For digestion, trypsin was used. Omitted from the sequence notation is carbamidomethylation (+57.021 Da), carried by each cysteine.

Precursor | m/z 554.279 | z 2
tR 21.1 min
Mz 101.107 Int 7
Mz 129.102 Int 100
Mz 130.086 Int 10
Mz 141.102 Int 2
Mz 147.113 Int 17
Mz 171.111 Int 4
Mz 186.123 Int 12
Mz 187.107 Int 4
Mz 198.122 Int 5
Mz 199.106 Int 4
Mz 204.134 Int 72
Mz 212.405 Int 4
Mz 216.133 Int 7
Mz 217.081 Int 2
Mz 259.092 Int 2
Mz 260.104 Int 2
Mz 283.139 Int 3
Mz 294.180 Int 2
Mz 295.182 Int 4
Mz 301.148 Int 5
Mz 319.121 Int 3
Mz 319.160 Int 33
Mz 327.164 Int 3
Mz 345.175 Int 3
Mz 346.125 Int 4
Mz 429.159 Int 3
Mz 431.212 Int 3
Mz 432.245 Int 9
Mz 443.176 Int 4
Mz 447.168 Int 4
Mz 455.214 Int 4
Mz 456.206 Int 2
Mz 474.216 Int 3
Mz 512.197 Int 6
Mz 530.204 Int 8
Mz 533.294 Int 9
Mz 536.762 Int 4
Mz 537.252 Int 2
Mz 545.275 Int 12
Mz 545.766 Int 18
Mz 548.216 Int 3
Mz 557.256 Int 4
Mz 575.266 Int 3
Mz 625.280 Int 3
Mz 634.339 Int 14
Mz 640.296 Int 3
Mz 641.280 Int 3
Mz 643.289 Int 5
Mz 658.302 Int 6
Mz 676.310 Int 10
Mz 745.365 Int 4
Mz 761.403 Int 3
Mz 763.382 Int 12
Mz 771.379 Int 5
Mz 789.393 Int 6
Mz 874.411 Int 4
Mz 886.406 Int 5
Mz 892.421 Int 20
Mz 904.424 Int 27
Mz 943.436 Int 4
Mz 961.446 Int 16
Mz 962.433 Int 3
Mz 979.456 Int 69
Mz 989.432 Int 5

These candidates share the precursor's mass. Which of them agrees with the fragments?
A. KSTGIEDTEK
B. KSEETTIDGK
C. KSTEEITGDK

B.

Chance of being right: 0.99
Interpreted peaks:
a1	101.107
y1-H2O	129.102
y1-NH3	130.086
y1	147.113
y2-H2O	186.123
y2-NH3	187.107
b2-H2O	198.122
b2-NH3	199.106
y2	204.134
b2	216.133
int. SE	217.081
int. EE	259.092
y3-H2O	301.148
y3	319.160
b3-H2O	327.164
b3	345.175
int. SEE	346.125
int. TTID	431.212
y4	432.245
int. SEET	447.168
b4-H2O	456.206
b4	474.216
y5	533.294
p-H2O^2	545.275
p-NH3^2	545.766
b5-H2O	557.256
b5	575.266
y6	634.339
b6-H2O	658.302
b6	676.310
y7-H2O	745.365
a7	761.403
y7	763.382
b7-H2O	771.379
b7	789.393
y8-H2O	874.411
b8-H2O	886.406
y8	892.421
b8	904.424
b9-H2O	943.436
b9	961.446
y9-NH3	962.433
y9	979.456